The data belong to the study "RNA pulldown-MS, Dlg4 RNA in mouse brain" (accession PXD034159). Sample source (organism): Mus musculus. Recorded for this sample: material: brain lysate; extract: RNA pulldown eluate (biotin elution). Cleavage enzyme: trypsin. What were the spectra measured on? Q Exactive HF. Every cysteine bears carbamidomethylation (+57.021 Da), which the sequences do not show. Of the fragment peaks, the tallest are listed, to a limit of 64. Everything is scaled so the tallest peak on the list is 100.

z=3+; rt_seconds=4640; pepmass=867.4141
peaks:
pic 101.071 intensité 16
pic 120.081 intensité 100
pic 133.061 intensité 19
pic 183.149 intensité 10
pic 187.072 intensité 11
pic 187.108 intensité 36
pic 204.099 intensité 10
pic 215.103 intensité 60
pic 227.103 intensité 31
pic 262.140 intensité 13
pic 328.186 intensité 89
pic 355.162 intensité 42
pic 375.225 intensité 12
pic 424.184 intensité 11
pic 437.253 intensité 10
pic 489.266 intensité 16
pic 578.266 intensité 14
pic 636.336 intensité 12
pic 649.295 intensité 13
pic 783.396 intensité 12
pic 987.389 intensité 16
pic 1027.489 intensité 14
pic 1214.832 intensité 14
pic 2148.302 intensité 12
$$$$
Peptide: DVILPEQSPGEFDFNEFFNLDK (0.90)
Molecular formula: C120H170N26O39
Monoisotopic mass: 2599.2118 Da
Cleavages seen: 7 of 21
Protein match: Eukaryotic translation initiation factor 4E transporter (Eif4enif1, Q9EST3)
Residues: 293-314
Taxon: Mus musculus
Neutral mass: 2599.220 Da
Order not fixed by the main ion series: D1-V2, L4-E16, D21-K22
Ions assigned:
- immonium Q, 101.071
- immonium F, 120.081
- int(GE), 187.072
- a2, 187.108
- b2, 215.103
- int(PE), 227.103
- y2, 262.140
- b3, 328.186
- int(PEQ), 355.162
- y3, 375.225
- int(EFF), 424.184
- y4, 489.266
- y5, 636.336
- y6, 783.396